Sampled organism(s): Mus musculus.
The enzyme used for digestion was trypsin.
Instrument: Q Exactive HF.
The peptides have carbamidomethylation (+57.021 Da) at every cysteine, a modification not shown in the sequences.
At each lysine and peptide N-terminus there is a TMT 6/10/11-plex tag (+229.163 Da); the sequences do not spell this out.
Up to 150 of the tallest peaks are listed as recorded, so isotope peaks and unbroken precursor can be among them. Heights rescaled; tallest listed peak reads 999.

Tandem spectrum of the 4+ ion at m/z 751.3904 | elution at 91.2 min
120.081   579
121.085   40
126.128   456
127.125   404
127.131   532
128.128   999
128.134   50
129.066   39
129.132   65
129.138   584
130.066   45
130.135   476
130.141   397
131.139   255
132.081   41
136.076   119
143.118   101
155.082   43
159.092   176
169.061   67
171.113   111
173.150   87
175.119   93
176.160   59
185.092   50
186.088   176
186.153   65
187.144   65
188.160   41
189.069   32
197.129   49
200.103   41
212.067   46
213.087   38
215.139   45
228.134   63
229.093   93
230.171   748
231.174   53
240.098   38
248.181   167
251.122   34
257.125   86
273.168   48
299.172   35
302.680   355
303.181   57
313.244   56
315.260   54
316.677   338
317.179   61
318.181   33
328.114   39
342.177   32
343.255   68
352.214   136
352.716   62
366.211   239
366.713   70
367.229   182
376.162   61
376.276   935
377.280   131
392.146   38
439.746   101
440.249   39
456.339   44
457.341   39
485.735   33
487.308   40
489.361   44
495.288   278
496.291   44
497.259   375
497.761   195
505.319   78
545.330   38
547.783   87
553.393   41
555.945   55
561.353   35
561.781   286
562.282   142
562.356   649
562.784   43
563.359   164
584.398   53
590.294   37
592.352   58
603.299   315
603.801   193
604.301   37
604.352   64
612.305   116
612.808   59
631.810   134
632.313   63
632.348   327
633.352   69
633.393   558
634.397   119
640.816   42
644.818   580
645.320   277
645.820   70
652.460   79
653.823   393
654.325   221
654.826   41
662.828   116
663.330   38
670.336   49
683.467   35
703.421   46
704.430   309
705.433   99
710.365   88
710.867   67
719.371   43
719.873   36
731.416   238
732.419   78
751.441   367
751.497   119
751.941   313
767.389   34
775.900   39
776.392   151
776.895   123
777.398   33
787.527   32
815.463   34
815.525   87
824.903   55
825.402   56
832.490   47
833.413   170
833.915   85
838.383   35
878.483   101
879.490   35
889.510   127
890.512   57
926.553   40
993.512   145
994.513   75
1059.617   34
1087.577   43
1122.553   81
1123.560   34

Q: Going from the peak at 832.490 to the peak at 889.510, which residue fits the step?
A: Spacing 57.020 -> glycine (G), residue mass 57.021.

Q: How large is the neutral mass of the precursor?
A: 3001.532 Da, i.e. (m/z − 1.00728) × 4.

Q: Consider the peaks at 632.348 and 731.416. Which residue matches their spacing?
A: The distance between the peaks is 99.068, which fits the residue mass of valine (V), 99.068.

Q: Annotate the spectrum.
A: 120.081 [immonium F], 121.085 [immonium F isotope], 126.128 [tag reporter], 127.125 [tag reporter], 127.131 [tag reporter], 128.128 [tag reporter], 128.134 [tag reporter], 129.132 [tag reporter], 129.138 [tag reporter], 130.135 [tag reporter], 130.141 [tag reporter], 131.139 [tag reporter], 143.118 [internal GL-CO], 159.092 [immonium W], 171.113 [internal GL], 186.088 [internal GQ], 187.144 [internal TL-CO], 189.069 [internal MG], 197.129 [internal TL-H2O], 200.103 [internal QA], 215.139 [internal TL], 228.134 [internal LN], 229.093 [internal NN], 230.171 [intact tag], 231.174 [intact tag isotope], 257.125 [internal GQA], 273.168 [y2-NH3 2+], 299.172 [internal LGQ], 316.677 [b3 2+], 317.179 [b3 2+ isotope], 342.177 [internal LNN], 366.211 [b4 2+], 366.713 [b4 2+ isotope], 367.229 [b1], 376.162 [internal NNF], 376.276 [y1], 377.280 [y1 isotope], 392.146 [internal FDE], 439.746 [b5 2+], 440.249 [b5 2+ isotope], 495.288 [b2], 496.291 [b2 isotope], 497.259 [b6 2+], 497.761 [b6 2+ isotope], 545.330 [y2-NH3], 555.945 [b12 3+], 561.781 [b7 2+], 562.282 [b7 2+ isotope], 562.356 [y2], 562.784 [b7 2+ 2nd isotope], 563.359 [y2 isotope], 603.299 [b8-H2O 2+], 603.801 [b8-H2O 2+ isotope], 604.301 [b8-H2O 2+ 2nd isotope], 604.352 [a3], 612.305 [b8 2+], 612.808 [b8 2+ isotope], 632.348 [b3], 633.352 [b3 isotope], 633.393 [y3], 634.397 [y3 isotope], 653.823 [b9-H2O 2+], 654.325 [b9-H2O 2+ isotope], 654.826 [b9-H2O 2+ 2nd isotope], 662.828 [b9 2+], 663.330 [b9 2+ isotope], 703.421 [a4], 704.430 [y4], 705.433 [y4 isotope], 710.365 [b10-H2O 2+], 710.867 [b10-H2O 2+ isotope], 719.371 [b10 2+], 719.873 [b10 2+ isotope], 731.416 [b4], 732.419 [b4 isotope], 767.389 [b11-H2O 2+], 776.392 [b11 2+], 776.895 [b11 2+ isotope], 777.398 [b11 2+ 2nd isotope], 815.463 [y5-NH3], 824.903 [b12-NH3 2+], 825.402 [b12-NH3 2+ isotope], 832.490 [y5], 833.413 [b12 2+], 833.915 [b12 2+ isotope], 878.483 [b5], 879.490 [b5 isotope], 889.510 [y6], 890.512 [y6 isotope], 993.512 [b6], 994.513 [b6 isotope], 1059.617 [y8], 1122.553 [b7], 1123.560 [b7 isotope]

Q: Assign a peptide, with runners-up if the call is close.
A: HQHVFDETTLNNFMGLGQAAWK (confidence 99%)

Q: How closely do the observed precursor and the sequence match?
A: The calculated m/z is 751.3891, so the error is +1.7 ppm.

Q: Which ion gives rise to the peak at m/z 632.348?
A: For m/z 632.348, the assignment is b3: the first 3 residues (HQH), charge 1+.

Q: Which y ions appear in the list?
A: y1, y2, y3, y4, y5, y6 and y8.